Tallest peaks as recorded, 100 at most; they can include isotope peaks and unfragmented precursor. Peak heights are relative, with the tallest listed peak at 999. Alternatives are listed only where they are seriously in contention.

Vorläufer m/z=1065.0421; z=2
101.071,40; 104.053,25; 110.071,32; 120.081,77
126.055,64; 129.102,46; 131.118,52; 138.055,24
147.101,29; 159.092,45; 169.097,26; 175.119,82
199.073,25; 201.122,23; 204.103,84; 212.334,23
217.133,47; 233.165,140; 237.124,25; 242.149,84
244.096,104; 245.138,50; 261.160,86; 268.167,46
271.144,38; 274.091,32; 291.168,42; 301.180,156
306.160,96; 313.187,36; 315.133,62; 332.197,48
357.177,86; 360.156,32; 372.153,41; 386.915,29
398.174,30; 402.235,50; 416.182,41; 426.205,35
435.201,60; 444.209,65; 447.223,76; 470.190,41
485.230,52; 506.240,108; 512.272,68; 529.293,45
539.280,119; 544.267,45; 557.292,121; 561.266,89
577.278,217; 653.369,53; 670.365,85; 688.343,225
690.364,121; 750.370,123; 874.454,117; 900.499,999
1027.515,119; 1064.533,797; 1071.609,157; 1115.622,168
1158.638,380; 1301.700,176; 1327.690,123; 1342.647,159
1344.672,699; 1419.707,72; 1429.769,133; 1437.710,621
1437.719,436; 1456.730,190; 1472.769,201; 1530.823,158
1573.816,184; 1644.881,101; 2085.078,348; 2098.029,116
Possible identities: {"LQDGAATQWSK[+43.0058]PLLAAEMR": "probable"}
Mods: carbamylation on K11
Elemental formula: C92H149N27O29S
Monoisotopic mass: 2128.0735 Da
Precursor mass error: -1.8 ppm
Stretches of unproven order: L1-Q2, G4-A5, Q8-W9, P12-L13
Identified fragments: imm. Q (101.07) | imm. M (104.05) | imm. W (159.09) | y1 (175.12) | b2 (242.15) | y2 (306.16) | int(DGAA) (315.13) | b3 (357.18) | int(QDGA) (372.15) | y3 (435.20) | b5 (485.23) | y4 (506.24) | y5 (577.28) | y6 (690.36) | y8 (900.50) | y9 (1071.61) | y10 (1158.64) | y11-NH3 (1327.69) | y12 (1472.77) | y13 (1573.82)

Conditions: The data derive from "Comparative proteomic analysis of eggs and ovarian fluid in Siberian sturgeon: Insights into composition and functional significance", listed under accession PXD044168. The sample derives from Acipenser baerii. Protease: trypsin. The mass spectrometer was Orbitrap Exploris 480.